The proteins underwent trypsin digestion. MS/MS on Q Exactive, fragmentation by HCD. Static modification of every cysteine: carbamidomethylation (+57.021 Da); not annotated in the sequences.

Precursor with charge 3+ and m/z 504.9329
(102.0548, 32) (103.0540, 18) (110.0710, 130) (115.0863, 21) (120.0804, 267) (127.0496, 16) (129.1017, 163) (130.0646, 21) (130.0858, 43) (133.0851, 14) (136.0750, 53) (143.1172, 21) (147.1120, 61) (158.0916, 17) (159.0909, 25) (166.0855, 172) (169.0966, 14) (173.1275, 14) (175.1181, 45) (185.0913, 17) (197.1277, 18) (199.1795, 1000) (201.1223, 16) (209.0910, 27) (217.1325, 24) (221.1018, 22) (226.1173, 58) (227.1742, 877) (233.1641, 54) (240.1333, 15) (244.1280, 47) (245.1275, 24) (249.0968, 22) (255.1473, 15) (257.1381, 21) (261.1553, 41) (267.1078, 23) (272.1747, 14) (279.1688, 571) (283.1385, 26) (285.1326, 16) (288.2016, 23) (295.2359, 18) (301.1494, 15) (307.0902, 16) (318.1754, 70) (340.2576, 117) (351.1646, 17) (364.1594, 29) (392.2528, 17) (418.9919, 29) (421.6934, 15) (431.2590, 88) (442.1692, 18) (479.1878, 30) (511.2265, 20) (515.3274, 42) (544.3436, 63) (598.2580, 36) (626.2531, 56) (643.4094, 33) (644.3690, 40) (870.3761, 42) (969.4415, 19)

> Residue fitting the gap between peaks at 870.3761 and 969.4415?
That is a gap of 99.0654, so it matches valine (V) (residue mass 99.0684).

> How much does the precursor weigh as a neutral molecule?
1511.777 Da = 3 × (m/z − 1.00728).

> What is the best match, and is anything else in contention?
DPEHFPFVLLGNK [99%]

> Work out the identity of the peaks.
120.0804 imm. F | 129.1017 y1-H2O+ | 110.0710 imm. H | 431.2590 y4+ | 318.1754 y3+ | 544.3436 y5+ | 147.1120 y1+ | 626.2531 b5+ | 244.1280 y2-NH3+ | 130.0858 y1-NH3+ | 870.3761 b7+ | 261.1553 y2+ | 598.2580 a5+ | 643.4094 y6+ | 102.0548 imm. E | 479.1878 b4+ | 364.1594 PEH internal | 511.2265 PEHF internal | 969.4415 b8+ | 185.0913 a2+ | 301.1494 y3-NH3+